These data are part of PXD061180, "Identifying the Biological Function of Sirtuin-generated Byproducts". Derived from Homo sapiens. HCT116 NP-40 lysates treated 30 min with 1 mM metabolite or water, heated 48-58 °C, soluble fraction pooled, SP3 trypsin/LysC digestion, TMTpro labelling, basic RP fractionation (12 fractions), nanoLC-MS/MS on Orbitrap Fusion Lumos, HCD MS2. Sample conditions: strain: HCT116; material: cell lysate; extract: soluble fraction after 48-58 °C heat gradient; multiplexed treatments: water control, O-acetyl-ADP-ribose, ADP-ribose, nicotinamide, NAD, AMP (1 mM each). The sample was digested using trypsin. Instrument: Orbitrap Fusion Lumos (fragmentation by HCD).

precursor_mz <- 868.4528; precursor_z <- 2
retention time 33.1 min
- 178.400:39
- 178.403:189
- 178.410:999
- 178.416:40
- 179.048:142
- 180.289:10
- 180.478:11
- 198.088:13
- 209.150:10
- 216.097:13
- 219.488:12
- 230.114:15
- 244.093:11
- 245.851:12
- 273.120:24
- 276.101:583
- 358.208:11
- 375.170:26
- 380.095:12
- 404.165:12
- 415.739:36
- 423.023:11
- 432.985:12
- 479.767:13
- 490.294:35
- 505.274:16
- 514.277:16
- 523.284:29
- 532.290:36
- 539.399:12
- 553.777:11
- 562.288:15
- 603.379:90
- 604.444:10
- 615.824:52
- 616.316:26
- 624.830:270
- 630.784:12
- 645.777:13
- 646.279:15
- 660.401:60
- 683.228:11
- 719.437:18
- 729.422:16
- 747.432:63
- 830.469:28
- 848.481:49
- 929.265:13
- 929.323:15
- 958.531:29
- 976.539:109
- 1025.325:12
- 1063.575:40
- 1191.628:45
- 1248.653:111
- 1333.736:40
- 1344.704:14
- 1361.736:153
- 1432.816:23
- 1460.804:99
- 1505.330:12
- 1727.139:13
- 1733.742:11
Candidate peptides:
1. [TMTpro]-GQLGSTQSQGLVPC[Carbamidomethyl] (99%)
Modified residues: a TMTpro tag on the N-terminus and carbamidomethylation on C14 | Chemical formula: C66[13C]7H123N19[15N]2O25S | Theoretical neutral mass: 1734.8895 Da | Precursor error: +0.9 ppm | Bond coverage: 12 of 13 | From protein: Nucleoporin NUP188 (NUP188, Q5SRE5) | Organism: Homo sapiens | Termini: one end was not made by the enzyme | Stretches of unproven order: G1-Q2
Peaks accounted for: 276.10 (y2), 1361.74 (b11), 179.05 (y1), 1248.65 (b10), 976.54 (b7), 1460.80 (b12), 603.38 (b3), 747.43 (b5), 660.40 (b4), 848.48 (b6), 1191.63 (b9), 1333.74 (a11), 1063.58 (b8), 490.29 (b2), 958.53 (b7-H2O), 830.47 (b6-H2O), 375.17 (y3), 273.12 (int. SQG), 1432.82 (a12), 719.44 (a5), 729.42 (b5-H2O), 230.11 (int. TQ), 1344.70 (b11-NH3), 216.10 (int. QS), 198.09 (int. QS-H2O)